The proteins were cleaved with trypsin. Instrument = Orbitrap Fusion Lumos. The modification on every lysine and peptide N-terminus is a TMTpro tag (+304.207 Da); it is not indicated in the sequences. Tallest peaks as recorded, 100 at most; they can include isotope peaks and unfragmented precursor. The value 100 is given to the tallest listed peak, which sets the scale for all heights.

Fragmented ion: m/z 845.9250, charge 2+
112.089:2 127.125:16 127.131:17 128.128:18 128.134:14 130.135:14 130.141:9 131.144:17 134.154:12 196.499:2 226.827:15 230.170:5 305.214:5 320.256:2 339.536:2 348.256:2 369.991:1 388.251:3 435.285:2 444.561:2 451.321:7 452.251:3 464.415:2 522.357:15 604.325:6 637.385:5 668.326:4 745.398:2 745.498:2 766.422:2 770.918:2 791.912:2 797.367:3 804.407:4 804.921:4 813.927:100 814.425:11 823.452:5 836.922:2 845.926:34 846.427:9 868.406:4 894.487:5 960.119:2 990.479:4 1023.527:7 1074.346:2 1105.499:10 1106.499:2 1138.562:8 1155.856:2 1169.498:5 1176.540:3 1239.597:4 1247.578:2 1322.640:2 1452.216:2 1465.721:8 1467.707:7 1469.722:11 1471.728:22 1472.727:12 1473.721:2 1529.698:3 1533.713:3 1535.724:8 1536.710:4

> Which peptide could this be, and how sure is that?
M(ox)TDEAGEDAK
Estimated confidence: firm

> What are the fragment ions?
- 127.125: reporter ion
- 127.131: reporter ion
- 128.128: reporter ion
- 128.134: reporter ion
- 130.135: reporter ion
- 130.141: reporter ion
- 131.144: reporter ion
- 134.154: reporter ion
- 305.214: tag ion
- 451.321: y1
- 452.251: b1
- 522.357: y2
- 604.325: b3-CH4SO
- 637.385: y3
- 668.326: b3
- 766.422: y4
- 797.367: b4
- 804.407: b5-CH4SO
- 813.927: p-CH4SO++
- 814.425: p-CH4SO++ M+1
- 823.452: y5
- 836.922: p-H2O++
- 845.926: p++
- 846.427: p++ M+1
- 868.406: b5
- 894.487: y6
- 990.479: b7-CH4SO
- 1023.527: y7
- 1105.499: b8-CH4SO
- 1106.499: b8-CH4SO M+1
- 1138.562: y8
- 1169.498: b8
- 1176.540: b9-CH4SO
- 1239.597: y9

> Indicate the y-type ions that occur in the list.
y1, y2, y3, y4, y5, y6, y7, y8 and y9.

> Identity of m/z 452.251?
That's b1 at m/z 452.251, in other words the first residue (M), charge 1+.